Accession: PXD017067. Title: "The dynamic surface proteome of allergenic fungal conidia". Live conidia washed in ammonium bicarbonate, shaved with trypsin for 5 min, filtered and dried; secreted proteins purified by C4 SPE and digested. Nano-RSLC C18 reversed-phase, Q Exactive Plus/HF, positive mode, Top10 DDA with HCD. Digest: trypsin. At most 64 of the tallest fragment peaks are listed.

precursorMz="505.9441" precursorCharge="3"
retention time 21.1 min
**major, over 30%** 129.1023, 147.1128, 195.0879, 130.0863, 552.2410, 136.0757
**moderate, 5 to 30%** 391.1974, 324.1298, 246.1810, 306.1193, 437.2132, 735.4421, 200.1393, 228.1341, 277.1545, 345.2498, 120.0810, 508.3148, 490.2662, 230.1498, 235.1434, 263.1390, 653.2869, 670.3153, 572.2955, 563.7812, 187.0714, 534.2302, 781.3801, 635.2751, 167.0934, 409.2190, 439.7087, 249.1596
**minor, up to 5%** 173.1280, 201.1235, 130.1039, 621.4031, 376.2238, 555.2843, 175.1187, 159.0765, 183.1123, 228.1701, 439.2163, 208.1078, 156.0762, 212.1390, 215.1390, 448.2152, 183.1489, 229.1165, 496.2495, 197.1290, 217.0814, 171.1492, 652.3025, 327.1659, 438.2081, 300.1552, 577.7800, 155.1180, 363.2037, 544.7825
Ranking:
* HGEIDTKNLYVVK, very strong, 99%
Mods: none; Molecular formula: C68H110N18O21; Calculated monoisotopic mass: 1514.8093 Da; Mass error: +0.8 ppm; Intensity explained: 89%; Backbone bonds with an ion: 11 of 12; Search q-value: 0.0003; Observed mass: 1514.810 Da; Residues whose order the peaks leave open: H1-G2
Fragment annotation: y1 (147.1128), y2 (246.1810), y3 (345.2498), y3++ (173.1280), y4 (508.3148), y5 (621.4031), y6 (735.4421), b2 (195.0879), b3 (324.1298), b4 (437.2132), b5 (552.2410), b6 (653.2869), b7 (781.3801), b7++ (391.1974), b8++ (448.2152), y1-H2O (129.1023), y1-NH3 (130.0863), y2-H2O (228.1701), b3-H2O (306.1193), b5-H2O (534.2302), b6-H2O (635.2751), b8-H2O++ (439.2163), b8-NH3++ (439.7087), b9-NH3++ (496.2495), b10-NH3++ (577.7800), a2 (167.0934), a4 (409.2190), internal GE-CO (159.0765), internal GE (187.0714), internal NL-CO (200.1393), internal ID-CO (201.1235), internal TK-H2O (212.1390), internal DT (217.0814), internal NL (228.1341), internal ID (229.1165), internal TK (230.1498), internal YV-CO (235.1434), internal LY-CO (249.1596), internal YV (263.1390), internal LY (277.1545), internal GEI (300.1552), internal LYV (376.2238), internal NLYV (490.2662), immonium Y (136.0757), y1-H2O isotope (130.1039)